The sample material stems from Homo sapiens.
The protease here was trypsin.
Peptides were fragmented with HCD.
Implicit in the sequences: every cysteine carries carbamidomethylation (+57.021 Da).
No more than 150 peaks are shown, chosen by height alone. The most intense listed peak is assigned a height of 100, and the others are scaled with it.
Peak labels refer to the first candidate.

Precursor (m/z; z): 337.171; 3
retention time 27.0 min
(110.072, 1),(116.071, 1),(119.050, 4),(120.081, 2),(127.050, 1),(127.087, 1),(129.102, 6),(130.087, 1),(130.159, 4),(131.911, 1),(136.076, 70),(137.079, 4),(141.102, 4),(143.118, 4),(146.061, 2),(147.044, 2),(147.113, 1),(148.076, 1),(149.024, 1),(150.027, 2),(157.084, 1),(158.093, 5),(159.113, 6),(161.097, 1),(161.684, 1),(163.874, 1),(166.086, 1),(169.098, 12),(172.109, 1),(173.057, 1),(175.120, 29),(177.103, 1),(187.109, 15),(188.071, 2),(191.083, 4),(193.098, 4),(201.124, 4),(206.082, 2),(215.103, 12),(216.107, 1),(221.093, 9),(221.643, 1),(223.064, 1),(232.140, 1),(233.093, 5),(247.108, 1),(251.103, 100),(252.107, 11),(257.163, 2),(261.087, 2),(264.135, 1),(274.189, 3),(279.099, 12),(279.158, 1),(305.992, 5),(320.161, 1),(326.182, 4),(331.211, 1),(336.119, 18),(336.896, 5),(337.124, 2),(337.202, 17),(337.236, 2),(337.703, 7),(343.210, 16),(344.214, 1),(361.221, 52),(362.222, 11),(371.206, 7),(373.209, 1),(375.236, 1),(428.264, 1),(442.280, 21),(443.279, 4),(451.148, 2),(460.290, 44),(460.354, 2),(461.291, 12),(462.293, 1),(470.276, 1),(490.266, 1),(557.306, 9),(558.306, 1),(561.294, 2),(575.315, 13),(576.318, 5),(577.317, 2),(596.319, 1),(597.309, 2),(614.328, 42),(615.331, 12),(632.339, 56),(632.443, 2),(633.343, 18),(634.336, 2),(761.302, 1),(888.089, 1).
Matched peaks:
175.12  y(1) +R
274.19  y(2) +V
361.22  y(3) +S
460.29  y(4) +V
575.32  y(5) +D
632.34  y(6) +G
215.10  b(2) +VD
158.09  y(1)-17
257.16  y(2)-17
343.21  y(3)-18
172.11  y(3)-18^2
442.28  y(4)-18
221.64  y(4)-18^2
557.31  y(5)-18
279.16  y(5)-18^2
614.33  y(6)-18
187.11  a(2)
173.06  GD internal
193.10  YG-28 internal
221.09  YG internal
251.10  DY-28 internal
279.10  DY internal
336.12  DYG internal
451.15  DYGD internal
136.08  Imm-Y
137.08  Imm-Y iso1
216.11  b(2) iso1
252.11  DY-28 internal iso1
337.12  DYG internal iso1
344.21  y(3)-18 iso1
362.22  y(3) iso1
443.28  y(4)-18 iso1
461.29  y(4) iso1
462.29  y(4) iso2
558.31  y(5)-18 iso1
576.32  y(5) iso1
577.32  y(5) iso2
615.33  y(6)-18 iso1
633.34  y(6) iso1
Hits:
1) VDYGDVSVR - 99%
Modifications: none | Formula: C43H68N12O16 | Monoisotopic mass: 1008.4876 Da | Intensity explained: 81% | Bonds covered: 7 of 8 | Protein: Polypeptide N-acetylgalactosaminyltransferase 13 (GALNT13, Q8IUC8) | Residues: 390-398 | Observed mass: 1008.491 Da | Order taken from the database: V1-D2